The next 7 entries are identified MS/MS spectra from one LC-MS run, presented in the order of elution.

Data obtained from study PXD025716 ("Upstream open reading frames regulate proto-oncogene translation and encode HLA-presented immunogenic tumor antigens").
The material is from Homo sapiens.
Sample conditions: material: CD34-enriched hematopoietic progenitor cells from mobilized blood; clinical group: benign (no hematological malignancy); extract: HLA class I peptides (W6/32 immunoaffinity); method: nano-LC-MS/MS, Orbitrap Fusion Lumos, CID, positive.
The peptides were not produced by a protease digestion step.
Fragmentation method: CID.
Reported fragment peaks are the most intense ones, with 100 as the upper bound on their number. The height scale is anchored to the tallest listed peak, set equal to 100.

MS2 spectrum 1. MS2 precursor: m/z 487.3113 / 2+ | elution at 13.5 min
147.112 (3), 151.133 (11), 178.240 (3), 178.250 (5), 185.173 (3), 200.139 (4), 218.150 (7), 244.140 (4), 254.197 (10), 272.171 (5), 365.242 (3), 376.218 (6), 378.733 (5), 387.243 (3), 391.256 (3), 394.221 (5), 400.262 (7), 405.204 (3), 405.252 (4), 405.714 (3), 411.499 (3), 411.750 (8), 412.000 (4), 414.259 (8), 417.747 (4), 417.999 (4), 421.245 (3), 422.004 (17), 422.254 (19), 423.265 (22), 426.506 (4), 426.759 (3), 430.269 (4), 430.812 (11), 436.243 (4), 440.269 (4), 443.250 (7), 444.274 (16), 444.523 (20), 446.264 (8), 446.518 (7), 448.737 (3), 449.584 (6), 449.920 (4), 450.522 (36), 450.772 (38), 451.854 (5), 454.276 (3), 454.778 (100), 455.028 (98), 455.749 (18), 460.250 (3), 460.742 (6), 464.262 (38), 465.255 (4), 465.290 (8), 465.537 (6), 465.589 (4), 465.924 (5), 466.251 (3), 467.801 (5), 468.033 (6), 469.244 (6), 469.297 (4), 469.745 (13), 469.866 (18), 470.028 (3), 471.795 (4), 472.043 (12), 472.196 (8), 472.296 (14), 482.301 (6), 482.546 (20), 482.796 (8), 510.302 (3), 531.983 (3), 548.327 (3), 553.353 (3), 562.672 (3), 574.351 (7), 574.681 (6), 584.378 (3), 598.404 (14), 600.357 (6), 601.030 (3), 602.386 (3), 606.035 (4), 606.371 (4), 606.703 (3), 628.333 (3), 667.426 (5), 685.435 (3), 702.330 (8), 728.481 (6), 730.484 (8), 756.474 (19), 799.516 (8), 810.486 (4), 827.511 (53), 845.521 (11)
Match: SRKLLSAAK (90%)
Peak annotations: 147.112: y1+, 200.139: y2-H2O+, 218.150: y2+, 244.140: b2+, 376.218: y4+, 405.252: b8-H2O++, 414.259: b8++, 584.378: y6-H2O+, 598.404: b5+, 602.386: y6+, 667.426: b6-H2O+, 685.435: b6+, 728.481: a7+, 730.484: y7+, 756.474: b7+, 799.516: a8+, 810.486: b8-NH3+, 827.511: b8+

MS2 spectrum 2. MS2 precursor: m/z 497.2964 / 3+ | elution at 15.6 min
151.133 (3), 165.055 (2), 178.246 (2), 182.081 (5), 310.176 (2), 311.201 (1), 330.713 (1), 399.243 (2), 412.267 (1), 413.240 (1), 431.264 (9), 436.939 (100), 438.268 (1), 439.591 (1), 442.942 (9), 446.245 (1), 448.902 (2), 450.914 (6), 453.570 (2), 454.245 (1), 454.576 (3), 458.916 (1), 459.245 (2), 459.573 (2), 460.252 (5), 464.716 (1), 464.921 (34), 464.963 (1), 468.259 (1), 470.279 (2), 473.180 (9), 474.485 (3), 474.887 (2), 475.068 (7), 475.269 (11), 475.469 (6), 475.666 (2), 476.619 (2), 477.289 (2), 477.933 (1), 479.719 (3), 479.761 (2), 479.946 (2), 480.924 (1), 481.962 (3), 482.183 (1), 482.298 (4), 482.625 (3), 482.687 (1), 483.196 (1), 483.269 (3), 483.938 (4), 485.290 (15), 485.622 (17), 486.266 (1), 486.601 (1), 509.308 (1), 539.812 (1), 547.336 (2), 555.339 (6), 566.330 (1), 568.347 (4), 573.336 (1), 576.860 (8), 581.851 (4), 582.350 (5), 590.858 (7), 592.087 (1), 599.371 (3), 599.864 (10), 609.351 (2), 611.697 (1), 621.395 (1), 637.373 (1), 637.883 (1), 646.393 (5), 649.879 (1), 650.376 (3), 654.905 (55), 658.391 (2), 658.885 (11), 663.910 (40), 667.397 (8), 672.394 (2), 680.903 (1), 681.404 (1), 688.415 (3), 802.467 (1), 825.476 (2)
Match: GVVRIYHRKAKY (99%)
Peak annotations: 182.081: y1+, 310.176: y2+, 412.267: b4+, 413.240: b7++, 483.269: y7++, 509.308: y4+, 539.812: y8++, 555.339: b9++, 581.851: b10-H2O++, 582.350: b10-NH3++, 590.858: b10++, 609.351: y9-NH3++, 646.393: b11-NH3++, 654.905: b11++, 658.885: y10-NH3++, 667.397: y10++, 688.415: b6+, 802.467: y6+, 825.476: b7+

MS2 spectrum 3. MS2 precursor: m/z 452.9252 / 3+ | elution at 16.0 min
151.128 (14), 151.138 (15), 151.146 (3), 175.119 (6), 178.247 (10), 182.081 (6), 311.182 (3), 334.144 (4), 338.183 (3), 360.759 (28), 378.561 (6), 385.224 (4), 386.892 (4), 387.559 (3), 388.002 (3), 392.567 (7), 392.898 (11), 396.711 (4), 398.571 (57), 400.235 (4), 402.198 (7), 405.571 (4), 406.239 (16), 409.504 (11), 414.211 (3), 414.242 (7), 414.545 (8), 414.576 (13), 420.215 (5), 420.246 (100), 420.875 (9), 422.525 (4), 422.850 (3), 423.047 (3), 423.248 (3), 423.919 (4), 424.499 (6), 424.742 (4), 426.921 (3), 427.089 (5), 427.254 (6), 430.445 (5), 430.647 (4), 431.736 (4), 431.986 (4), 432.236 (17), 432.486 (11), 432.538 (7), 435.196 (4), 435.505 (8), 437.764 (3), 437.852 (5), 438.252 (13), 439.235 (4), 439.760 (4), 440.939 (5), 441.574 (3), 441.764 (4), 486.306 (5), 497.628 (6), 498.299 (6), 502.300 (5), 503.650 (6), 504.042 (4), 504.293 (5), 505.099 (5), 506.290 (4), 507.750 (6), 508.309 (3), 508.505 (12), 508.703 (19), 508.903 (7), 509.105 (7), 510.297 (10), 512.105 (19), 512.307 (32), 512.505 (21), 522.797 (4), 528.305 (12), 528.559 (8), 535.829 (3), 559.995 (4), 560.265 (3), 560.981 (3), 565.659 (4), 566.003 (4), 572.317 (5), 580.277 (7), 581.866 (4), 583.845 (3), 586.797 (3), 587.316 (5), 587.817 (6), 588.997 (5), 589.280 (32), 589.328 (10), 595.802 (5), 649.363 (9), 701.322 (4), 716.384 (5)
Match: RRNTLQLHRY (90%)
Peak annotations: 182.081: y1+, 338.183: y2+, 385.224: b6++, 427.254: b3+, 441.764: b7++, 510.297: b8++, 528.305: b4+, 716.384: y5+

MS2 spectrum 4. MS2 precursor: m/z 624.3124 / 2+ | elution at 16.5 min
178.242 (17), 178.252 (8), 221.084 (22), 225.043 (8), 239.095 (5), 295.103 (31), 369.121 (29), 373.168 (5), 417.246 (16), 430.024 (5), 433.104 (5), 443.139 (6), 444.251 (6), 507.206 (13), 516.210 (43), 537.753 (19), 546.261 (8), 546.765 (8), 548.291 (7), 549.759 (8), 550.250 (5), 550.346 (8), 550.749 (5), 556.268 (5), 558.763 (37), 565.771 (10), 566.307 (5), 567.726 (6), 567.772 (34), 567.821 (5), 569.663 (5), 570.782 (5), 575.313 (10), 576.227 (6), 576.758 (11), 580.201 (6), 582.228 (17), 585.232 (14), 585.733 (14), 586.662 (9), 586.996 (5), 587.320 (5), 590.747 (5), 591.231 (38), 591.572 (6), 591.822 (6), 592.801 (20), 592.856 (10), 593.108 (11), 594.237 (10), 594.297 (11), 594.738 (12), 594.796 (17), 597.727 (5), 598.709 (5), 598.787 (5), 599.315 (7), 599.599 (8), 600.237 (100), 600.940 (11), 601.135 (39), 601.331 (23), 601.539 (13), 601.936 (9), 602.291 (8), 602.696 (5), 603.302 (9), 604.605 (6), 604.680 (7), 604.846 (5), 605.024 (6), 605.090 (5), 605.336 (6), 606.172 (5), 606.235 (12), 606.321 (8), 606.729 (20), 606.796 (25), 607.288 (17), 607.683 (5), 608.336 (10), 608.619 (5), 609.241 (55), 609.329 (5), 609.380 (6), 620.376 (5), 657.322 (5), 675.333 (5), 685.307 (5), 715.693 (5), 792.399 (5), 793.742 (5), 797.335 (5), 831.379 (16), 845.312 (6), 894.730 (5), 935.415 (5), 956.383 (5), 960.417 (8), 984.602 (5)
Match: RRMEEEERL (90%)
Peak annotations: 417.246: y3+, 444.251: b3+, 537.753: y8-NH3++, 546.261: y8++, 546.765: y8++ iso1, 549.759: b8-H2O++, 550.250: b8-NH3++, 550.749: b8-NH3++ iso1, 556.268: b4-NH3+, 558.763: b8++, 657.322: y5-H2O+, 675.333: y5+, 685.307: b5-NH3+, 831.379: b6+, 935.415: y7+, 960.417: b7+

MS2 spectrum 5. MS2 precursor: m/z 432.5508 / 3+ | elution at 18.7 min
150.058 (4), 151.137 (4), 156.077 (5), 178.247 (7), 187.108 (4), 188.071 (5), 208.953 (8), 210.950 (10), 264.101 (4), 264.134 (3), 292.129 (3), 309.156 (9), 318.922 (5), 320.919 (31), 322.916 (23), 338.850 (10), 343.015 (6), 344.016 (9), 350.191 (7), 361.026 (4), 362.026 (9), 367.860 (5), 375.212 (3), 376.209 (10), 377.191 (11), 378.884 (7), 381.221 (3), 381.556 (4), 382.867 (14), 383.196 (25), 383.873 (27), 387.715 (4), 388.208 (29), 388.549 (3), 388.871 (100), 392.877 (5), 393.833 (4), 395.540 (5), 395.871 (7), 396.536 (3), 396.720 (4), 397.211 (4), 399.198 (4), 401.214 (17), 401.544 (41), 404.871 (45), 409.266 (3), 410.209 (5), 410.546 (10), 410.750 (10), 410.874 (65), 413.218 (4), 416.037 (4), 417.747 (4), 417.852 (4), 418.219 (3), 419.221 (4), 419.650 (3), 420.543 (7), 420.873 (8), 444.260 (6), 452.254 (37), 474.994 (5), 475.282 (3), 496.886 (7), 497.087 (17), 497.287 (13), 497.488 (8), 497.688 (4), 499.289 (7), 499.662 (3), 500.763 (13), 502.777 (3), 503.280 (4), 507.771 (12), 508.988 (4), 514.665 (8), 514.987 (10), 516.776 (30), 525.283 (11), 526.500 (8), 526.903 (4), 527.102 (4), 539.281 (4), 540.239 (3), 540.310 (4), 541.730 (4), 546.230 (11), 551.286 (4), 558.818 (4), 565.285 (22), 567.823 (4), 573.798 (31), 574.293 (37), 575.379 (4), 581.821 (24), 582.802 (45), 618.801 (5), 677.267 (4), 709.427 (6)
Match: RRLMMSKENM (90%)
Peak annotations: 150.058: y1+, 264.101: y2+, 388.208: b6++, 409.266: b3-NH3+, 452.254: b7++, 507.771: b8-H2O++, 516.776: b8++, 540.310: b4-NH3+, 565.285: b9-NH3++, 573.798: b9++

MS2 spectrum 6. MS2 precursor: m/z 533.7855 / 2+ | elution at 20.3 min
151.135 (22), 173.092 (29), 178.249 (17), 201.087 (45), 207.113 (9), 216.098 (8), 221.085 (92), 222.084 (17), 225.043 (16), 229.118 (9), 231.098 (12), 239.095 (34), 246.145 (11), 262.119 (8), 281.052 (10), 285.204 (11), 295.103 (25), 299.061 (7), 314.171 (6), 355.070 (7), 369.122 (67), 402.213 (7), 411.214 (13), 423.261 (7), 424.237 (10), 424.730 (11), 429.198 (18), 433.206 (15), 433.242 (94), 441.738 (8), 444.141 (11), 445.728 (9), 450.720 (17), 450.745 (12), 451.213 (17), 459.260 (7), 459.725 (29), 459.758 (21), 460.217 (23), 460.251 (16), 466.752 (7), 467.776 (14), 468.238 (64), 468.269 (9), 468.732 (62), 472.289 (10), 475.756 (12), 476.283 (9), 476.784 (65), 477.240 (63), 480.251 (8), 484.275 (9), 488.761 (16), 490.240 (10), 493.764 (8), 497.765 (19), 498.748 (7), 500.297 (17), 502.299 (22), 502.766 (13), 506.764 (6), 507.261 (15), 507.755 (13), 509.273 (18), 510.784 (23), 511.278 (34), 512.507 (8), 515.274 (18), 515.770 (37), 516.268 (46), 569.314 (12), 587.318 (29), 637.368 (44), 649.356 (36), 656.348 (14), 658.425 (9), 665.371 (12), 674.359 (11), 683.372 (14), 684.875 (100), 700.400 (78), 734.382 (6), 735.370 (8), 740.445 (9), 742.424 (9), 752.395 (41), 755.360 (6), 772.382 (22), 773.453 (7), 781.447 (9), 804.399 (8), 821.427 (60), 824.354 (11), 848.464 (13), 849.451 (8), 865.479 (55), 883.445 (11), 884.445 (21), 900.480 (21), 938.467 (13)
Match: KRSQSSFNL (90%)
Peak annotations: 229.118: y2-NH3+, 246.145: y2+, 285.204: b2+, 402.213: b7-H2O++, 411.214: b7++, 459.725: b8-NH3++, 468.238: b8++, 480.251: y4+, 500.297: b4+, 569.314: b5-H2O+, 656.348: b6-H2O+, 674.359: b6+, 804.399: b7-NH3+, 821.427: b7+, 938.467: y8+
Probable co-eluting peptide: AELDKTNKF (2+), giving 201.087: b2+, 314.171: b3+, 429.198: b4+, 509.273: y4+, 637.368: y5+, 752.395: y6+, 772.382: b7+, 865.479: y7+, 900.480: b8+

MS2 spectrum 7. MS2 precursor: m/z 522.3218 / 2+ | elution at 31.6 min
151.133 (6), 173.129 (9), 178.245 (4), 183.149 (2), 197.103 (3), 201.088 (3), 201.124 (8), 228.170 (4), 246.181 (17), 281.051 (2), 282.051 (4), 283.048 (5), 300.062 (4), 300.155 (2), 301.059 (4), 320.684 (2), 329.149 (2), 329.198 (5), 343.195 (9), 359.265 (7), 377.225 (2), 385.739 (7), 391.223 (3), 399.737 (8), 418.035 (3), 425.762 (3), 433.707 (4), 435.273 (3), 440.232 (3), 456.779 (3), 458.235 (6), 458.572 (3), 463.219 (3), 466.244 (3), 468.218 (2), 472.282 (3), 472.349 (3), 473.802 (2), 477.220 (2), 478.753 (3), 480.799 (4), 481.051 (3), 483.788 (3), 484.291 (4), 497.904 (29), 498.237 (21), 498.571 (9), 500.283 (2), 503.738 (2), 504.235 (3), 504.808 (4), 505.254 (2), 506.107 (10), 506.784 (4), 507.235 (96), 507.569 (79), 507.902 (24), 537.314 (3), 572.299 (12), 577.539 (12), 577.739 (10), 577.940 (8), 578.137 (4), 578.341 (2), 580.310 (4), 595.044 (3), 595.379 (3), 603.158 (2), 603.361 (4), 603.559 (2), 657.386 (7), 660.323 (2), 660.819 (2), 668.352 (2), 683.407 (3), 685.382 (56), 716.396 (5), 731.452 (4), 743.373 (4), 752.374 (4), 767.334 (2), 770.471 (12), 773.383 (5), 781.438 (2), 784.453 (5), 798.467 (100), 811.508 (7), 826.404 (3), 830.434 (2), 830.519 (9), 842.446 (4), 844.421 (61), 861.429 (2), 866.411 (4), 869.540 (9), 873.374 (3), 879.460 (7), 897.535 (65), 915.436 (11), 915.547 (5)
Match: GRVMQIIVK (99%)
Peak annotations: 197.103: b2-NH3+, 228.170: y2-H2O+, 246.181: y2+, 343.195: b6++, 359.265: y3+, 391.223: b7-NH3++, 399.737: b7++, 472.349: y4+, 572.299: b5+, 657.386: a6+, 668.352: b6-NH3+, 685.382: b6+, 731.452: y6+, 770.471: a7+, 781.438: b7-NH3+, 798.467: b7+, 830.519: y7+, 869.540: a8+, 897.535: b8+